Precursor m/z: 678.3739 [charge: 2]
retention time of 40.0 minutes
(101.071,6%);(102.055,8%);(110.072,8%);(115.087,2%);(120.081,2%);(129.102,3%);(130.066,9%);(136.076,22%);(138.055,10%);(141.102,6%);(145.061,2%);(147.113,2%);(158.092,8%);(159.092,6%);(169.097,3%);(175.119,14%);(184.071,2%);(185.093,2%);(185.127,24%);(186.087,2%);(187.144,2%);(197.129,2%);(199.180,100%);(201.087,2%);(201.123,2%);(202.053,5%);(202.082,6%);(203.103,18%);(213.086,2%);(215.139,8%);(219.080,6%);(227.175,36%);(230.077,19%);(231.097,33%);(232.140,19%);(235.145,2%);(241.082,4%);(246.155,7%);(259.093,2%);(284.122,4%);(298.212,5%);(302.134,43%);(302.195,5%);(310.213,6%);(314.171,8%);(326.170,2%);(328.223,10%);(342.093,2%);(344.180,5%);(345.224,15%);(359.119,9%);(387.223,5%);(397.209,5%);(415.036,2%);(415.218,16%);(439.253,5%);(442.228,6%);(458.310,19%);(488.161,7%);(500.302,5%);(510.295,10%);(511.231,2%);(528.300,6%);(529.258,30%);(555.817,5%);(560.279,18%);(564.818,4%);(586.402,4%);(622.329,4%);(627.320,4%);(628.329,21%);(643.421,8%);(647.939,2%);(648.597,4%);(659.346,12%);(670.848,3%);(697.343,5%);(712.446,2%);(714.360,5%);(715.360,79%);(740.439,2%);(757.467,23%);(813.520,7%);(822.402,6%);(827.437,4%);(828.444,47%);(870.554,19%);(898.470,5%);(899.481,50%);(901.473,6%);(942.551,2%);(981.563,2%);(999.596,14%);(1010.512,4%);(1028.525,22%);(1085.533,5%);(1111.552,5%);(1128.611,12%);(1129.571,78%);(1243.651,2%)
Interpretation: LITEALSVSQER[Label:13C(6)15N(4)]
Probability: 99%
Other contenders: none
Elemental formula: C51[13C]6H100N12[15N]4O21 | Monoisotopic mass: 1354.7332 Da | Precursor mass error: +0.1 ppm | Matched intensity: 62% | Bonds covered: 10 of 11 | From protein: Histone H1t (H1-6, P22492) | Protein positions: 47-58
Assigned peaks: immonium Q 101.071, immonium E 102.055, y1 185.127, IT-28 internal 187.144, IT-18 internal 197.129, a2 199.180, EA internal 201.087, LS internal 201.123, TE-28 internal 203.103, TE-18 internal 213.086, IT internal 215.139, b2 227.175, TE internal 231.097, TEA-18 internal 284.122, TEA internal 302.134, b3-18 310.213, y2 314.171, ITE-18 internal 326.170, b3 328.223, ITE internal 344.180, LSVS internal 387.223, ITEA internal 415.218, b4-18 439.253, y3 442.228, b5-18 510.295, b5 528.300, y4 529.258, y5 628.329, y6-18 697.343, y6 715.360, y7 828.444, y8 899.481, y9-18 1010.512, y9 1028.525, y10-18 1111.552, y10 1129.571

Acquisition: The sample originates from Homo sapiens. The peptides come from proteins digested with trypsin. Fragmentation by HCD; spectra measured on Q Exactive.